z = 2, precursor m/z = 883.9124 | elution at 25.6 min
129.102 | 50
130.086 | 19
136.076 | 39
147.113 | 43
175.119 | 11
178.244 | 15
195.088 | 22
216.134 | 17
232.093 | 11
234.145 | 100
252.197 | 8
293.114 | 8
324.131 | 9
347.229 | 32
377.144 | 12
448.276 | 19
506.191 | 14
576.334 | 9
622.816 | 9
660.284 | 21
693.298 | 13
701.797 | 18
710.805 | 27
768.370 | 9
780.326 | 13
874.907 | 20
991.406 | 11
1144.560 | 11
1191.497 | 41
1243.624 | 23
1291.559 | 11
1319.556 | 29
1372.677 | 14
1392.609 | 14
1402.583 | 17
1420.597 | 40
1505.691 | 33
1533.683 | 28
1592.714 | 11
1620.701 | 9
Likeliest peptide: SGSYEVN(-17.03)DRAEQTLSK
Estimated confidence: 0.70
Precursor neutral mass: 1765.810 Da
Annotation: 234.145 = y_2, 129.102 = y_1-H2O, 147.113 = y_1, 1191.497 = b_11, 1420.597 = b_13, 136.076 = imm(Y), 1505.691 = a_14, 347.229 = y_3, 1319.556 = b_12, 1533.683 = b_14, 710.805 = b_13++, 1243.624 = y_11, 660.284 = b_12++, 874.907 = precursor-H2O++, 448.276 = y_4, 130.086 = y_1-NH3, 701.797 = b_13-H2O++, 216.134 = y_2-H2O, 1402.583 = b_13-H2O, 1372.677 = y_12, 1392.609 = a_13, 506.191 = b_5-H2O, 377.144 = b_4-H2O, 232.093 = b_3, 1592.714 = a_15, 1291.559 = a_12, 991.406 = b_9, 1144.560 = y_10, 576.334 = y_5, 768.370 = y_13++, 1620.701 = b_15, 293.114 = int. YE

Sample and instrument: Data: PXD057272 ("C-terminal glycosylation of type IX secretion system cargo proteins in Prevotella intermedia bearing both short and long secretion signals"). Sample: Prevotella intermedia ATCC 25611 = DSM 20706. The sample: strain: ATCC 25611; medium: brain-heart infusion and tryptic soy broth with hemin, vitamin K and cysteine; time: 24 h growth. The protease here was trypsin. Tandem mass spectra were obtained on Orbitrap Fusion Lumos.